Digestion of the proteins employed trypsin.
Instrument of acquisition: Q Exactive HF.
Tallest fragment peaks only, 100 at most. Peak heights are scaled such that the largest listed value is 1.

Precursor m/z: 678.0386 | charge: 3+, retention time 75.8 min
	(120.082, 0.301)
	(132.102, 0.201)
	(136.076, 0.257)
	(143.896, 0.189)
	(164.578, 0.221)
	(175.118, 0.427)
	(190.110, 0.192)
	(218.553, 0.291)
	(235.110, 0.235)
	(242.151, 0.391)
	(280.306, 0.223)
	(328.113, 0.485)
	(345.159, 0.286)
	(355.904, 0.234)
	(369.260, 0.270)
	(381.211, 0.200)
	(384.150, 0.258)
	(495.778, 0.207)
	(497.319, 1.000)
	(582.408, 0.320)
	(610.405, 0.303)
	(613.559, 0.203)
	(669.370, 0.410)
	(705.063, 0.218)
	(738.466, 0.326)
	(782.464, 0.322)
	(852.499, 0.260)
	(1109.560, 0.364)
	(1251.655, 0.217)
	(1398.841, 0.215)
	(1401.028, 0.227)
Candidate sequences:
- RVLQLQNAPDDIFSFIR: confident
PTMs: none | Monoisotopic mass: 2031.0902 Da | Error: +1.9 ppm | Intensity explained: 59% | Cleavages seen: 9 of 16 | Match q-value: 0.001 | From protein: Ice nucleation protein (PROFUN_00189, A0A2P6P0Y4) | Protein's organism: Planoprotostelium fungivorum | Neutral mass: 2031.094 Da
Identified fragments:
  120.082 F immonium
  175.118 y_1
  235.110 int. FS
  242.151 int. LQ
  328.113 int. PDD
  369.260 b_3
  497.319 b_4
  582.408 a_5
  610.405 b_5
  669.370 y_5
  738.466 b_6
  782.464 y_6
  852.499 b_7
  1109.560 y_9